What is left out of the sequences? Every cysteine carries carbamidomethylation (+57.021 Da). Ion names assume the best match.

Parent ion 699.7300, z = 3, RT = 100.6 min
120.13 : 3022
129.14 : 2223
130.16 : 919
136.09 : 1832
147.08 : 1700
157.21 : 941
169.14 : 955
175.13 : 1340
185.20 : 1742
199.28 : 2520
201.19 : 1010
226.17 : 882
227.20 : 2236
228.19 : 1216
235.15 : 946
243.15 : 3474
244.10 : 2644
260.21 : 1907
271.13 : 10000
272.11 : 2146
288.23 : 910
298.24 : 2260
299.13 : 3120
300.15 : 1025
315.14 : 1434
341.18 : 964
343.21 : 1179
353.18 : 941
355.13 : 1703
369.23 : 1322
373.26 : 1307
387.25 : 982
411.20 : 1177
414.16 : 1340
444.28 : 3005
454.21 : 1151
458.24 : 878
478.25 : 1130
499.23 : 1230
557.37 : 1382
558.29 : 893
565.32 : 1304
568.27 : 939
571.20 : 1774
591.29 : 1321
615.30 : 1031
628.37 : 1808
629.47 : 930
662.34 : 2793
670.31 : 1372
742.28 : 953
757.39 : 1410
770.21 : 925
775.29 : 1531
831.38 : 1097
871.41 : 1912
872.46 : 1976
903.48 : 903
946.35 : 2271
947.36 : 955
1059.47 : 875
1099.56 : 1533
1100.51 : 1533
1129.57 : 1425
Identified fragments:
175.13 y1 +R
288.23 y2 +L
478.25 y3 +W(kyn)
591.29 y4 +I
662.34 y5 +A
775.29 y6 +I
903.48 y7 +Q
1129.57 y9 +PE
227.20 b2 +IL
298.24 b3 +A
411.20 b4 +L
271.13 y2-NH3
757.39 y6-H2O
565.32 y9++ or b6-NH3
Match: ILALGNVDATPEQIAIW(kyn)LR
Probability: 0.90
Next best: none in contention
Modified residues: oxidation to kynurenine on W17
Formula: C95H157N25O28
Monoisotopic mass: 2096.1630 Da
Mass error: +2.5 ppm
Cleavages seen: 11 of 18
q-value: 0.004
Order not shown by the fragments: G5-T10, P11-E12

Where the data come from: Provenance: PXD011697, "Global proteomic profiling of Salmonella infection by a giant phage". The analysed material came from Salmonella phage SPN3US. Sample conditions: material: cells; medium: M9CA medium with glucose. Proteins were cut into peptides with trypsin. Mass spectrometer used: Orbitrap Fusion Lumos. Low-resolution MS/MS; allow 0.5 m/z on fragment masses.